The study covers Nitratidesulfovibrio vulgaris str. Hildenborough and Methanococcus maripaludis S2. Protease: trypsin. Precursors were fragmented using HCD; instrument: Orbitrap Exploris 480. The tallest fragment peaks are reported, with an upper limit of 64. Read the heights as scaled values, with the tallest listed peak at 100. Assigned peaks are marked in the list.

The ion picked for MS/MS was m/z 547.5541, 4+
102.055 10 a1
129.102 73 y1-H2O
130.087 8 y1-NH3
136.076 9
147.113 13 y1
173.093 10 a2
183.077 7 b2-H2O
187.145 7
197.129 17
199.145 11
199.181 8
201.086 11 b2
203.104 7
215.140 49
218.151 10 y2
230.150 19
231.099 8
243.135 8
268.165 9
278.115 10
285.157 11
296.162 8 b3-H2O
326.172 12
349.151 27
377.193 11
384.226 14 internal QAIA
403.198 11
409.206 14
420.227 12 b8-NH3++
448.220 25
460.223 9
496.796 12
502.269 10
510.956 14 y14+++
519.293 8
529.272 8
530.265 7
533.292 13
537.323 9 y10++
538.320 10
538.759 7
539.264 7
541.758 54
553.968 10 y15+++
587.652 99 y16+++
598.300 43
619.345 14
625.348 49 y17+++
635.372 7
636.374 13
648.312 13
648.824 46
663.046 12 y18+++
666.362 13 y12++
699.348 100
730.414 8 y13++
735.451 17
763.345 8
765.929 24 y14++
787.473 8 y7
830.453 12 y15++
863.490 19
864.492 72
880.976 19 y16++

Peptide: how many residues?
Residues: 20.

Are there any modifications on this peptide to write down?
No.

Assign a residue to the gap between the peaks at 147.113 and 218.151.
Here the gap is 71.038, a match for alanine (A) with its residue mass of 71.037.

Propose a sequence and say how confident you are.
EAILTEAKEEASKKEQAIAK (99%)

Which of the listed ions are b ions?
b2.

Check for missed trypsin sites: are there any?
3, after K8, K13 and K14.